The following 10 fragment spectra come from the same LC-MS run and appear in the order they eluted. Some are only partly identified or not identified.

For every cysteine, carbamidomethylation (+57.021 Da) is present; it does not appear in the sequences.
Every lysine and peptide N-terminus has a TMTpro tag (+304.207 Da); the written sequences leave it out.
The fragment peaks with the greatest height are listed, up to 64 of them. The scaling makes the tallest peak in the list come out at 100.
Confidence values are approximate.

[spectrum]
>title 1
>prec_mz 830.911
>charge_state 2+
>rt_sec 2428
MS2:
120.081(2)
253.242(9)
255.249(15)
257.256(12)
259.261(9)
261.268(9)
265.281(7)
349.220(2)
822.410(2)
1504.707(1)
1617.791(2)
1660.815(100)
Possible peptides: {"TSGQTFANSNSSR": "60%", "anything else": "40%"}
Precursor neutral mass: 1659.807 Da
Fragment matches: 120.081 immonium F; 822.410 precursor-17^2; 1660.815 precursor

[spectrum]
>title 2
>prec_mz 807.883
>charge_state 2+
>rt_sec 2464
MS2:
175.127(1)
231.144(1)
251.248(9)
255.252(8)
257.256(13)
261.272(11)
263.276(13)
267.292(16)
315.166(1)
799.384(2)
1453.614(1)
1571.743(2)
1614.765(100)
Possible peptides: {"ITCSANQNSCR": "60%", "anything else": "40%"}
Precursor neutral mass: 1613.751 Da
Fragment matches: 799.384 precursor-17^2; 1614.765 precursor

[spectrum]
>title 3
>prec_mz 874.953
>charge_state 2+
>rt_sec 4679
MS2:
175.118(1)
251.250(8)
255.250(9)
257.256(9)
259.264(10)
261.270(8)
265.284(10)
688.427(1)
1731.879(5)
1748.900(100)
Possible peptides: {"GINVSNNGPCLGSR": "60%", "anything else": "40%"}
Precursor neutral mass: 1747.891 Da
Fragment matches: 175.118 y1; 688.427 b4; 1748.900 precursor

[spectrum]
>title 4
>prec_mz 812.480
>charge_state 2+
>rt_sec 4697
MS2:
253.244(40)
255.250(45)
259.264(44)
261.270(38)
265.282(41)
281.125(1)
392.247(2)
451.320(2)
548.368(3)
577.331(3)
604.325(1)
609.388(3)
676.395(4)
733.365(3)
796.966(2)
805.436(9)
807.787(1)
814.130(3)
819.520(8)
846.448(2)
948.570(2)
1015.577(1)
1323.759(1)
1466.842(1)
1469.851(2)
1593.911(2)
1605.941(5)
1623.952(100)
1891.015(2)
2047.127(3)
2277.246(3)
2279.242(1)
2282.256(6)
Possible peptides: {"SGGAVEPLGTK": "90%"}
Explained intensity: 34%; Precursor neutral mass: 1622.945 Da
Fragment matches: 392.247 b1; 451.320 y1; 577.331 b4; 609.388 y3; 676.395 b5; 805.436 b6; 819.520 y5; 948.570 y6; 1015.577 b8; 1623.952 precursor
Another precursor seems to contribute: SPDELPATGGDGGKPK (3+, m/z 813.46): 604.325 b3; 733.365 b4; 846.448 b5; 1891.015 b14; 2047.127 y15

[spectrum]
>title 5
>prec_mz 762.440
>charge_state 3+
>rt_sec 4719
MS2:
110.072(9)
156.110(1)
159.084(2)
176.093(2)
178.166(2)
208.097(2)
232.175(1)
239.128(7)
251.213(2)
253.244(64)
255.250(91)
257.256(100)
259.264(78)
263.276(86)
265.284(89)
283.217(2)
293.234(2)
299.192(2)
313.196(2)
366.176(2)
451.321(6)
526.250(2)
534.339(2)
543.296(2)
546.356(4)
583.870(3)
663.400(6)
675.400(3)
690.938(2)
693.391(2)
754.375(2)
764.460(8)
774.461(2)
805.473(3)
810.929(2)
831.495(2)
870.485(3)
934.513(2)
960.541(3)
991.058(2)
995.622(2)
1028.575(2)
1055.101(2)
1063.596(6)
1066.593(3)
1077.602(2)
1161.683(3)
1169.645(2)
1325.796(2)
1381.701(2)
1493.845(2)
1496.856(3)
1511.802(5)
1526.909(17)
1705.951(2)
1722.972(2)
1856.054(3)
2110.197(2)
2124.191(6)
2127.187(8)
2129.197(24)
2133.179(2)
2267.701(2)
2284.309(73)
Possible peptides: {"IQEVGEPSKEEK": "90%"}
Explained intensity: 5%; Precursor neutral mass: 2284.298 Da
Fragment matches: 451.321 y1; 546.356 b2; 663.400 y6^2; 675.400 b3; 774.461 b4; 831.495 b5; 870.485 y10^2; 934.513 y11^2; 960.541 b6; 1325.796 y6; 1493.845 y8-18; 1705.951 b10; 1722.972 y10-17

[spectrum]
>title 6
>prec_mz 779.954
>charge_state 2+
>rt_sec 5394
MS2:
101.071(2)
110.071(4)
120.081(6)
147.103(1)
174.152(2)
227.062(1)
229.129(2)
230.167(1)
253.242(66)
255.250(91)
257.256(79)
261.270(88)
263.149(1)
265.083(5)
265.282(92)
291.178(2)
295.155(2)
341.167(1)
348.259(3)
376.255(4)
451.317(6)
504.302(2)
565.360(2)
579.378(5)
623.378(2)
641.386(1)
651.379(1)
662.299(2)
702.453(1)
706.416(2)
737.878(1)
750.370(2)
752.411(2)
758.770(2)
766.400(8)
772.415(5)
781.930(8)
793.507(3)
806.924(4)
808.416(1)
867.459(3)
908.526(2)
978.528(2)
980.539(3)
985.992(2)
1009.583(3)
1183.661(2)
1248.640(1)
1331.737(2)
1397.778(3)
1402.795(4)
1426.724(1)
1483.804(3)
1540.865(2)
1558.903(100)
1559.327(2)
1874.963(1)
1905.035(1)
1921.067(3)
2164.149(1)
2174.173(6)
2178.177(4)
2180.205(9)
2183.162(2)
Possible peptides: {"AQFDTLQK": "90%"}
Explained intensity: 22%; Precursor neutral mass: 1557.893 Da
Fragment matches: 101.071 immonium Q; 120.081 immonium F; 348.259 a1; 376.255 b1; 451.317 y1; 504.302 b2; 579.378 y2; 623.378 a3; 651.379 b3; 766.400 b4; 793.507 y4; 867.459 b5; 908.526 y5; 980.539 b6; 1183.661 y7; 1558.903 precursor

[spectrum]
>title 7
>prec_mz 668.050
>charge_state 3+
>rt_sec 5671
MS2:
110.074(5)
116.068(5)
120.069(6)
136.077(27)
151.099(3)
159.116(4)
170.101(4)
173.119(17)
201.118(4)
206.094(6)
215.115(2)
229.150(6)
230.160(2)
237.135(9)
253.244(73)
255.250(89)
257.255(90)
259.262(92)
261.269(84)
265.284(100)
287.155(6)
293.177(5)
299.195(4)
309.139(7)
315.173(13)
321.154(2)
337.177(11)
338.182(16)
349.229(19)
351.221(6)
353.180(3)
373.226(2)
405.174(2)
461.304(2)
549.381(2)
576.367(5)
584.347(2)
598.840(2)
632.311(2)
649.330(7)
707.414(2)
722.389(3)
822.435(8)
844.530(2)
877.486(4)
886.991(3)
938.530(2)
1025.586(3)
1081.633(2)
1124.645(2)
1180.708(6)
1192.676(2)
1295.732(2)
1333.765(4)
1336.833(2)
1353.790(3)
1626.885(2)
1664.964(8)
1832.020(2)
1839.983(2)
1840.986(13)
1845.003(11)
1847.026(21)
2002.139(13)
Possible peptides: {"ATVMDVKPVDYR": "90%"}
Explained intensity: 12%; Precursor neutral mass: 2001.128 Da
Fragment matches: 136.077 immonium Y; 321.154 y2-17; 338.182 y2; 576.367 b3; 632.311 y5-17; 649.330 y5; 707.414 b4; 822.435 b5; 1081.633 y6; 1180.708 y7; 1295.732 y8; 1626.885 y11; 1664.964 b10; 2002.139 precursor

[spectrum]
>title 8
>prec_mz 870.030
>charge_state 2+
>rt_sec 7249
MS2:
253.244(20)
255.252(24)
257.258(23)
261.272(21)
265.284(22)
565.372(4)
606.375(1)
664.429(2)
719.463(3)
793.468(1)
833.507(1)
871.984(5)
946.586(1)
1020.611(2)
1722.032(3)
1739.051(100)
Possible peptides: {"TSLINLEVGGK": "90%"}
Explained intensity: 50%; Precursor neutral mass: 1738.045 Da
Fragment matches: 565.372 y3; 606.375 b3; 664.429 y4; 719.463 b4; 793.468 y5; 833.507 b5; 946.586 b6; 1020.611 y7; 1739.051 precursor

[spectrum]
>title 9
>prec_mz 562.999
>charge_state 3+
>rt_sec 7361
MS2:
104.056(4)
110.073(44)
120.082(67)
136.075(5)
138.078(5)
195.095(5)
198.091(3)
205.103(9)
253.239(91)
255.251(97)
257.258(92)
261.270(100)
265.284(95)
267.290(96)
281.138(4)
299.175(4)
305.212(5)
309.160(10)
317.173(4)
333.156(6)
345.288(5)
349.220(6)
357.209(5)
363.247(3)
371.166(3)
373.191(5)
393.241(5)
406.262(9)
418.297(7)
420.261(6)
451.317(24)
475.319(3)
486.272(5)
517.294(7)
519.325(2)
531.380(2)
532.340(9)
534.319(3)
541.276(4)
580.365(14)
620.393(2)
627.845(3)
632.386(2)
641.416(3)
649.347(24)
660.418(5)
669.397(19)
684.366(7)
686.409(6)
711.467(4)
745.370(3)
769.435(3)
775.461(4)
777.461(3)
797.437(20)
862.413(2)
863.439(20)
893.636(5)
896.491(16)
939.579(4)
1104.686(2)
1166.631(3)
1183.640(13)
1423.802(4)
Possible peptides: {"TQDVDLFIK": "99%"}
Explained intensity: 16%; Precursor neutral mass: 1685.975 Da
Fragment matches: 120.082 immonium F; 305.212 cleaved tag; 406.262 b1; 451.317 y1; 517.294 b2-17; 534.319 b2; 649.347 b3; 711.467 y3; 863.439 b5; 939.579 y5

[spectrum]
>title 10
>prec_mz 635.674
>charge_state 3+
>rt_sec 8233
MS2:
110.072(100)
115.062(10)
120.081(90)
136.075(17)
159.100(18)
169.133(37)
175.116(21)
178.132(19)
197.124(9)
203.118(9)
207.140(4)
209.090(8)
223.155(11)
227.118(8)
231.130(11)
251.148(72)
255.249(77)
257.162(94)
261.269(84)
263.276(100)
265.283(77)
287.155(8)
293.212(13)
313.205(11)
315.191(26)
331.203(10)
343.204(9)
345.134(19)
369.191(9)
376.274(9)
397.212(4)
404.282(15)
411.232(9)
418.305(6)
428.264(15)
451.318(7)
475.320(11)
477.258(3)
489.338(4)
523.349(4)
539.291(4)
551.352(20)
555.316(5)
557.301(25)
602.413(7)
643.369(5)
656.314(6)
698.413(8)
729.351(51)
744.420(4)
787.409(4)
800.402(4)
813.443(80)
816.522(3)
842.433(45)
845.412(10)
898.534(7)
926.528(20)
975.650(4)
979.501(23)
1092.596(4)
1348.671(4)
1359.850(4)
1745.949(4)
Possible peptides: {"VFFDLHIGDEPVGR": "99%"}
Explained intensity: 39%; Precursor neutral mass: 1904.000 Da
Fragment matches: 110.072 immonium H; 120.081 immonium F; 175.116 y1; 331.203 y3; 404.282 b1; 411.232 y4-17; 428.264 y4; 523.349 a2; 539.291 y5-18; 551.352 b2; 557.301 y5; 698.413 b3; 729.351 y7; 813.443 b4; 842.433 y8; 898.534 a5; 926.528 b5; 979.501 y9; 1092.596 y10

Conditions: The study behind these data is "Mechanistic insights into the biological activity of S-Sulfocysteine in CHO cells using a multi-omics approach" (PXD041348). Sample source (organism): Cricetulus griseus. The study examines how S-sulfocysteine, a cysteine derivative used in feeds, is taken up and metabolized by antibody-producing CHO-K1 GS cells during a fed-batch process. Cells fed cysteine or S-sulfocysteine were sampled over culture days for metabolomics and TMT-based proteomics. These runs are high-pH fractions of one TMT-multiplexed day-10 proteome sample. Recorded for this sample: run type: fraction series; strain: CHO-K1 GS; material: cells; extract: tryptic peptides, high pH reversed-phase fraction; fraction: fraction 3. enzyme=trypsin. The experiment used timsTOF Pro as its mass spectrometer.